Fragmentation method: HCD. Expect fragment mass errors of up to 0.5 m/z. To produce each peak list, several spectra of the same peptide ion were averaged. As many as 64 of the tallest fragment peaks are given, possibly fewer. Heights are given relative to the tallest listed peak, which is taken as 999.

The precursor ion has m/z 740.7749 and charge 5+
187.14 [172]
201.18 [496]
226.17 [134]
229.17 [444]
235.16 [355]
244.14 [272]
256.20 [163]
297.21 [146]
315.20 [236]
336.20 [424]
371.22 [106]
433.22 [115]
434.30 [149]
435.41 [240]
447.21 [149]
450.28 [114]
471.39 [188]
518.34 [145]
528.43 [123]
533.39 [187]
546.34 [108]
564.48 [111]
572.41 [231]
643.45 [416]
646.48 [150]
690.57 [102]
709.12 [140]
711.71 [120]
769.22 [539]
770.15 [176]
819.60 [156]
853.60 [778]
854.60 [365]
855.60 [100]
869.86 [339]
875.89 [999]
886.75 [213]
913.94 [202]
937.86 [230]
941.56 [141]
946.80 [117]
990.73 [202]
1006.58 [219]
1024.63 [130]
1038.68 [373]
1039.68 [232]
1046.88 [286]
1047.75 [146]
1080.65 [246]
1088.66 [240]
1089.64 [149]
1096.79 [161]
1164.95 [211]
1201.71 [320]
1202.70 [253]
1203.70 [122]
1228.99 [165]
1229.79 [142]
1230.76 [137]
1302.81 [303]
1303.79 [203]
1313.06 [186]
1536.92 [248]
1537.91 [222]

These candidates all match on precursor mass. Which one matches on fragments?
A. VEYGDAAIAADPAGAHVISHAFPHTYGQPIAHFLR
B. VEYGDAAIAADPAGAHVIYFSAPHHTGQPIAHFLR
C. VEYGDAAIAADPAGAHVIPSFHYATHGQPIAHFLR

Selected: A, VEYGDAAIAADPAGAHVISHAFPHTYGQPIAHFLR. The b and y ion matches total 21 for A, 18 for B and 18 for C.

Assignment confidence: high
Fragment ions: 875.89 y24³⁺, 853.60 y7, 769.22 y13²⁺, 201.18 a2, 229.17 b2, 643.45 y5, 1038.68 y9, 854.60 y7 iso1, 1201.71 y10, 1302.81 y11, 1046.88 y18²⁺, 1202.70 y10 iso1, 1536.92 y13, 435.41 y3, 1039.68 y9 iso1, 572.41 y4, 1537.91 y13 iso1, 1164.95 y20²⁺, 1303.79 y11 iso1, 913.94 y25³⁺, 1313.06 y24²⁺, 1228.99 y22²⁺, 819.60 b8 or y22³⁺, 946.80 y16²⁺, 546.34 b5-H2O